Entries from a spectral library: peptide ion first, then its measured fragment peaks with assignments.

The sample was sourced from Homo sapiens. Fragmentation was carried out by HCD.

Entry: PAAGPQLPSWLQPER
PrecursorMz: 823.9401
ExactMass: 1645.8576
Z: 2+
mz_values: [115.087, 120.081, 129.102, 136.076, 141.102, 153.067, 155.080, 157.134, 169.097, 175.119, 183.951, 199.182, 212.104, 219.151, 226.119, 227.103, 240.135, 243.147, 246.943, 269.160, 283.140, 297.156, 339.202, 354.176, 368.229, 380.195, 396.223, 401.214, 401.289, 408.719, 411.239, 439.841, 465.677, 505.242, 522.269, 529.276, 572.483, 607.357, 612.313, 618.326, 635.350, 642.359, 676.362, 710.294, 826.242, 1012.521, 1037.203, 1125.601, 1274.610, 1350.719, 1351.718, 1407.735, 1479.750]
intensity_values: [18, 37, 29, 20, 85, 17, 15, 24, 129, 114, 16, 24, 22, 26, 237, 24, 134, 38, 20, 21, 114, 54, 31, 33, 27, 21, 26, 273, 24, 22, 49, 24, 24, 24, 123, 81, 24, 125, 36, 51, 105, 92, 40, 30, 26, 999, 28, 141, 30, 142, 154, 133, 39]
ann: [null, null, null, null, "a2", null, "internal-GP", null, "b2", "y1", null, null, null, null, "internal-PQ", "internal-PE", "b3", null, null, "a4", "internal-GPQ", "b4", "internal-PQL", "internal-AGPQ", null, null, "internal-GPQL", "y3", null, null, null, null, null, "b6-NH3", "b6", "y4", null, "a7", "internal-PSWLQ", "b7-NH3", "b7", "y5", null, null, null, "y8", null, "y9", null, "y11", "y11 13C", "y12", null]
Confidence: firm

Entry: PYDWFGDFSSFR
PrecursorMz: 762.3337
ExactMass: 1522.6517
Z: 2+
mz_values: [113.572, 123.634, 136.076, 178.486, 185.168, 193.280, 233.129, 260.969, 261.124, 294.951, 313.024, 357.526, 376.151, 384.884, 431.023, 538.039, 557.536, 562.238, 643.324, 687.927, 815.372, 962.432, 1148.518, 1263.542, 1426.597, 1469.918]
intensity_values: [46, 50, 56, 57, 58, 71, 655, 71, 113, 101, 121, 89, 999, 87, 87, 99, 100, 125, 331, 107, 824, 728, 503, 610, 179, 110]
ann: [null, null, "imm. Y", null, null, null, "a2", null, "b2", null, null, null, "b3", null, null, null, null, "b4", "y5", null, "y7", "y8", "y9", "y10", "y11", null]
Confidence: firm

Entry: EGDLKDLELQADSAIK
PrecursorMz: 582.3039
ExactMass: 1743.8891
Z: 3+
mz_values: [120.081, 129.102, 130.086, 131.118, 136.076, 147.113, 159.091, 169.060, 175.119, 197.128, 201.123, 210.025, 215.139, 228.134, 229.118, 242.150, 256.092, 260.196, 274.102, 279.133, 284.087, 327.129, 331.233, 345.140, 357.213, 357.692, 358.153, 367.124, 369.176, 397.169, 418.265, 438.161, 455.185, 456.173, 468.245, 473.197, 481.253, 486.256, 525.264, 533.292, 599.340, 604.329, 622.281, 640.292, 658.298, 662.324, 681.271, 714.375, 715.361, 725.386, 732.387, 751.320, 753.376, 758.403, 766.325, 771.387, 810.436, 845.473, 846.486, 864.415, 882.418, 900.428, 995.504, 1013.510]
intensity_values: [237, 456, 142, 77, 150, 260, 72, 56, 69, 109, 146, 83, 69, 59, 72, 132, 96, 196, 100, 61, 72, 128, 79, 159, 83, 160, 65, 63, 98, 63, 311, 134, 57, 87, 67, 62, 99, 215, 64, 295, 117, 999, 87, 445, 59, 64, 146, 131, 576, 65, 596, 78, 392, 57, 151, 118, 86, 242, 99, 134, 468, 331, 78, 85]
ann: [null, "y1-H2O", "y1-NH3", null, null, "y1", null, "b2-H2O", null, null, "y4-NH3^2+", null, null, null, "internal-DL", "internal-LQ", null, "y2", "a3", null, "b3-H2O", null, "y3", "internal-ADSA", "internal-DLK", "y7-H2O^2+", null, null, null, "b4-H2O", "y4", null, null, null, null, null, null, "internal-KDLE", "b5-H2O", "y5", null, "y6", null, "b6-H2O", "b6", null, null, "y7-H2O", "y7-NH3", null, "y7", null, "b7-H2O", null, null, "b7", null, "y8", null, null, "b8-H2O", "b8", "b9-H2O", "b9"]
Confidence: firm

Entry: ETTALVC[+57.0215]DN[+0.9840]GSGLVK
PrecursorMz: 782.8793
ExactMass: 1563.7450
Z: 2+
mz_values: [110.071, 129.102, 145.097, 147.113, 157.134, 173.092, 175.119, 175.949, 185.092, 185.128, 185.165, 195.077, 203.103, 213.087, 231.098, 246.181, 253.036, 253.478, 256.129, 258.183, 276.065, 278.113, 286.177, 296.124, 304.162, 314.134, 332.145, 339.167, 339.675, 354.214, 357.178, 367.162, 385.172, 388.579, 389.792, 397.208, 403.183, 416.288, 419.191, 471.274, 486.044, 498.257, 503.321, 516.268, 527.830, 560.339, 629.367, 675.367, 705.253, 790.393, 804.320, 846.696, 884.419, 891.265, 950.425, 974.426, 1049.494, 1060.305, 1162.579, 1174.627, 1213.128, 1233.618, 1309.170, 1500.815]
intensity_values: [247, 149, 132, 197, 140, 196, 200, 77, 187, 136, 172, 348, 303, 253, 193, 246, 79, 79, 170, 77, 78, 344, 225, 224, 222, 799, 219, 218, 87, 122, 170, 389, 757, 78, 122, 135, 307, 194, 87, 77, 81, 203, 131, 81, 80, 519, 116, 452, 154, 358, 130, 79, 118, 80, 999, 112, 926, 81, 384, 86, 89, 155, 127, 78]
ann: [null, "y1-H2O", "internal-TA-CO", "y1", "internal-AL-CO", "internal-TA", null, null, null, "internal-AL", null, null, "a2", "b2-H2O", "b2", "y2", null, null, null, null, "internal-C[+57.0215]D", null, "internal-TAL", null, null, "b3-H2O", "b3", null, null, null, null, null, "b4-H2O", null, null, null, "b4", "y4", null, null, null, "b5-H2O", "y5", "b5", null, "y6", null, "y7", null, "y8", null, null, null, null, "y9", null, "y10", null, "y11", null, null, "y12", null, null]
Confidence: firm

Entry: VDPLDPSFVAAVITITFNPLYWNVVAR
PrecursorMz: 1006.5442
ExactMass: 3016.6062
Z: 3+
mz_values: [120.082, 175.119, 183.150, 187.145, 211.146, 215.104, 215.140, 221.130, 222.888, 246.158, 296.198, 298.177, 312.156, 326.172, 332.162, 345.225, 394.311, 414.220, 430.331, 431.231, 441.200, 448.346, 449.740, 499.273, 502.270, 540.271, 546.257, 558.342, 559.319, 561.370, 573.304, 579.385, 597.408, 598.398, 615.408, 657.321, 672.373, 744.419, 756.393, 785.462, 787.405, 827.436, 868.495, 871.430, 898.476, 907.482, 947.067, 970.501, 997.541, 1020.567, 1100.614, 1112.567, 1117.619, 1193.655, 1211.636, 1231.665, 1242.618, 1278.730, 1279.718, 1378.731, 1479.783, 1592.863, 1693.905, 1694.895]
intensity_values: [175, 99, 282, 123, 171, 45, 122, 50, 90, 95, 49, 154, 48, 841, 95, 50, 43, 83, 97, 124, 110, 198, 133, 140, 86, 121, 44, 148, 106, 75, 179, 124, 194, 91, 429, 49, 196, 301, 122, 50, 122, 45, 83, 95, 178, 328, 791, 67, 144, 122, 72, 139, 999, 46, 122, 397, 86, 147, 82, 321, 357, 98, 84, 99]
ann: ["imm. F", "y1", "internal-PL-CO", "internal-IT-CO", "internal-PL", "b2", "internal-IT", null, null, "y2", null, null, "b3", "internal-DPL", "internal-PSF", "y3", null, null, null, "internal-PSFV", "internal-DPLD", null, null, null, "y8-NH3^2+", "b5", null, "y5", "y9^2+", null, "internal-PSFVAA", null, null, null, null, null, null, "y6", null, null, null, null, null, "b8", null, "y7", null, "b9", null, "y8", null, "b11", "y9", null, "b12", "y10", null, null, null, "y11", "y12", "y13", "y14", "y14 13C"]
Confidence: firm

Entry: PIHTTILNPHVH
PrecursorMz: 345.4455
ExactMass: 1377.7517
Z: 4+
mz_values: [110.072, 120.081, 129.053, 129.102, 150.988, 156.077, 160.608, 172.133, 174.605, 175.120, 187.145, 199.182, 210.111, 215.140, 225.129, 227.176, 228.135, 235.119, 237.135, 239.089, 245.133, 249.638, 251.150, 253.641, 255.146, 256.203, 266.648, 279.146, 302.156, 302.986, 309.191, 326.794, 329.936, 330.188, 332.189, 334.188, 336.441, 336.691, 336.938, 337.187, 340.943, 341.192, 348.203, 392.206, 401.215, 403.672, 415.241, 415.739, 416.232, 421.903, 422.569, 453.247, 454.305, 466.269, 489.258, 498.270, 532.289, 539.391, 579.351, 603.301, 645.374, 663.384, 716.384, 776.466]
intensity_values: [310, 92, 127, 124, 56, 198, 88, 96, 53, 79, 237, 241, 78, 54, 101, 116, 106, 169, 118, 115, 361, 338, 94, 46, 131, 92, 164, 117, 44, 207, 44, 81, 237, 269, 120, 98, 277, 519, 259, 48, 959, 999, 197, 244, 394, 49, 77, 99, 87, 47, 52, 46, 52, 253, 466, 289, 126, 107, 139, 169, 129, 99, 160, 46]
ann: ["imm. H", null, null, null, null, "y1", null, null, "b3^2+", null, "internal-TI-CO", "internal-IL-CO", null, "internal-TI", "b4^2+", "internal-IL", "internal-LN", "internal-PH", "y2-H2O", null, "y4^2+", null, "internal-IH", null, "y2", null, "b5-H2O^2+", null, "y5^2+", null, null, null, null, null, null, "internal-PHV", null, null, null, null, "prec-H2O^4+", "prec-NH3^4+", "b3", "y3", null, null, "y7^2+", null, null, null, null, "internal-IHTT", null, null, "y4", null, "b5-H2O", null, null, "y5", "b6-H2O", "b6", "y6", "b7"]
Confidence: firm